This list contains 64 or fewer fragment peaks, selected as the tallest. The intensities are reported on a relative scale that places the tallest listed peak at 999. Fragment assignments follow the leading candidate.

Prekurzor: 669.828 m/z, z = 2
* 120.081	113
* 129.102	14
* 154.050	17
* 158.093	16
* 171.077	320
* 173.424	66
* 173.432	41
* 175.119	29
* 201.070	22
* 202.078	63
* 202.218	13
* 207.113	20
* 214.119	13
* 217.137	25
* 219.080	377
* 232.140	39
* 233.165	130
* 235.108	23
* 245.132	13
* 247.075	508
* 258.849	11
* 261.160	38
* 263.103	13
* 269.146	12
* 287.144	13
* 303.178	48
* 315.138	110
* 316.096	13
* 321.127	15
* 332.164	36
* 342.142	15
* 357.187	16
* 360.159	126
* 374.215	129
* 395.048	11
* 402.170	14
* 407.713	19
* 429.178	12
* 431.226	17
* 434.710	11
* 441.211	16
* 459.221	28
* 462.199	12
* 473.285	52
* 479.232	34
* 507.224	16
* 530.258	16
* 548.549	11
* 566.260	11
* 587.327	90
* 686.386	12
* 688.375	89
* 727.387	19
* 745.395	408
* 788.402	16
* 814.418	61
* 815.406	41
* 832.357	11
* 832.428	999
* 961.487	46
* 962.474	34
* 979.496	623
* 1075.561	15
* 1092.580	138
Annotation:
175.119 y1 +R
232.140 y2 +G
303.178 y3 +A
374.215 y4 +A
473.285 y5 +V
587.327 y6 +N
688.375 y7 +T
745.395 y8 +G
832.428 y9 +S
979.496 y10 +F
1092.580 y11 +L
247.075 b2 +N[Deamidated]M
360.159 b3 +L
507.224 b4 +F
158.093 y1-NH3
357.187 y4-NH3
727.387 y8-H2O
814.418 y9-H2O
815.406 y9-NH3
407.713 y9-H2O(2+)
961.487 y10-H2O
962.474 y10-NH3
1075.561 y11-NH3
219.080 a2
332.164 a3
479.232 a4
207.113 internal FS-CO
214.119 internal NV
217.137 internal ML-CO
233.165 internal LF-CO
235.108 internal FS
245.132 internal ML
261.160 internal LF
120.081 imm F
What it could be:
- N[Deamidated]MLFSGTNVAAGR: very strong, 99%
Molecular formula: C56H91N17O19S; Intensity explained: 82%; Bond coverage: 11 of 12; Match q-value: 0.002; Source protein: Calcium-transporting ATPase (atp2a1l, A0A1S3NFL1); Organism: Salmo salar; Neutral mass: 1337.641 Da

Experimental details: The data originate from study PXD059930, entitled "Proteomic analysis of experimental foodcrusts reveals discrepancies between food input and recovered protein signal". Digestion of the proteins employed trypsin. Data were collected with HCD fragmentation on Orbitrap Fusion.